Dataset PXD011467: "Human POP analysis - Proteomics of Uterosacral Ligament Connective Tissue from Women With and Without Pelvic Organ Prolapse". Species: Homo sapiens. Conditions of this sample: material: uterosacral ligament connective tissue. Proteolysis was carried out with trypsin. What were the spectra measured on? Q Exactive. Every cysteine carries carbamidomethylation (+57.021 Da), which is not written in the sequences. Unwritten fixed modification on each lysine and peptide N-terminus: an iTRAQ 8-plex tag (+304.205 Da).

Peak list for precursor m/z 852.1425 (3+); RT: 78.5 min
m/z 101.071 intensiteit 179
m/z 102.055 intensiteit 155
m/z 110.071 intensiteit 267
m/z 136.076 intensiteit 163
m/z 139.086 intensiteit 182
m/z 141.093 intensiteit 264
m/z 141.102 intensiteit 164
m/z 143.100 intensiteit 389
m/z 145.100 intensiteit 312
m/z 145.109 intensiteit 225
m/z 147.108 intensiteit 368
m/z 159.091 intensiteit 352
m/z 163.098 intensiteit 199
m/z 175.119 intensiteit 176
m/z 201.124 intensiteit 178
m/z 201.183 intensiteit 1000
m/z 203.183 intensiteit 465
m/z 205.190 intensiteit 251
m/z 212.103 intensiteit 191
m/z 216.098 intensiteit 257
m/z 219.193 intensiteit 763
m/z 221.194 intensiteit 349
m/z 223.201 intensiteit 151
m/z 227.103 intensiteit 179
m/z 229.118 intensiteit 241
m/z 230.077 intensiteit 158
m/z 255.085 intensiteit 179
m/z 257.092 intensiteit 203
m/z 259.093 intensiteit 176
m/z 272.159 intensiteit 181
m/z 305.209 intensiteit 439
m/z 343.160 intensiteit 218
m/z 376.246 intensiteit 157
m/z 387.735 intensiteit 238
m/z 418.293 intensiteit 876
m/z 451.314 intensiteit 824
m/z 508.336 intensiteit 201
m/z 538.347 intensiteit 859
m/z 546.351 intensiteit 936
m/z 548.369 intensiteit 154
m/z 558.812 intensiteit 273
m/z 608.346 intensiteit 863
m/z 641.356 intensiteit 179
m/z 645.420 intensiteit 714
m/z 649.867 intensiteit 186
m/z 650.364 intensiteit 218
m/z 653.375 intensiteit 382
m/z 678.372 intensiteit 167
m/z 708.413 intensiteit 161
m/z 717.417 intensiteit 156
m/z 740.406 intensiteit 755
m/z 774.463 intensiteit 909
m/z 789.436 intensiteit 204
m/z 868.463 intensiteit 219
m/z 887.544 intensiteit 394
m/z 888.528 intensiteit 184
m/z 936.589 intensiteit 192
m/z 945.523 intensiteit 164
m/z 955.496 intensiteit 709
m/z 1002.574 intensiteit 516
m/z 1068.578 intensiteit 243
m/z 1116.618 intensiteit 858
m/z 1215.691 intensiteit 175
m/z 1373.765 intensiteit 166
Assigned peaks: imm. Q at 101.071 | imm. E at 102.055 | int(VT) at 201.124 | int(SQ) at 216.098 | int(VE) at 229.118 | int(DN) at 230.077 | int(TGL) at 272.159 | intact tag at 305.209 | int(LDN) at 343.160 | b(1) at 418.293 | y(1) at 451.314 | y(2) at 538.347 | b(2) at 546.351 | b(3) at 645.420 | y(3) at 653.375 | y(4) at 740.406 | b(4) at 774.463 | y(5) at 868.463 | b(5) at 887.544 | y(6) at 955.496 | b(6) at 1002.574 | y(7) at 1068.578 | b(7) at 1116.618 | b(8) at 1215.691
Possible peptides:
- LQVELDNVTGLLSQSDSK, probability 0.99
Calculated monoisotopic mass: 2553.4111 Da
Observed mass: 2553.406 Da
Residues the ladder does not order: T9-L11